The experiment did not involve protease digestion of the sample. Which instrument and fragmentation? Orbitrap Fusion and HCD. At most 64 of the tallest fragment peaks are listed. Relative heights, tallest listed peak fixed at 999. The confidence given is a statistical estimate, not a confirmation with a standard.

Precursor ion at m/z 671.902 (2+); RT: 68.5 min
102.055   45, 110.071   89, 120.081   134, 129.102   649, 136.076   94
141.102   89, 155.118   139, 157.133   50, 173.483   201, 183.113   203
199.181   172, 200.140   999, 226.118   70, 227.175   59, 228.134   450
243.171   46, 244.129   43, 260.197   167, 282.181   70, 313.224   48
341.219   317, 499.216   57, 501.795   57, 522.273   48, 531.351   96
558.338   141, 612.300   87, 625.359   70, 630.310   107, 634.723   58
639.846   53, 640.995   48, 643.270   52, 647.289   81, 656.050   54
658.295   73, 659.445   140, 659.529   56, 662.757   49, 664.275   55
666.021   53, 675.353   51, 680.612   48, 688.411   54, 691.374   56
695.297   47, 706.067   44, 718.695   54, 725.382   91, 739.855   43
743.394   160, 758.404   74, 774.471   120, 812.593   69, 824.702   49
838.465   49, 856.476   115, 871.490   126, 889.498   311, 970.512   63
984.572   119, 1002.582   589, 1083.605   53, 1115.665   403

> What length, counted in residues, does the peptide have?
12 residues long.

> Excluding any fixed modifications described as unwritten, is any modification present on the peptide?
None.

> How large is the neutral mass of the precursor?
From (m/z − 1.00728) × 2 we get 1341.789 Da.

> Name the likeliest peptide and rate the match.
NLLIDDKGTIKL - near certain

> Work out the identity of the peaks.
260.20 y2 +KL; 531.35 y5 +GTI; 659.45 y6 +K; 774.47 y7 +D; 889.50 y8 +D; 1002.58 y9 +I; 501.80 y9^2; 1115.67 y10 +L; 558.34 y10^2; 228.13 b2 +NL; 341.22 b3 +L; 970.51 b9; 1083.61 b10 +I; 243.17 y2-17; 871.49 y8-18; 984.57 y9-18; 200.14 a2; 313.22 a3; 199.18 internal-LL-28; 227.18 internal-LL; 244.13 internal-DK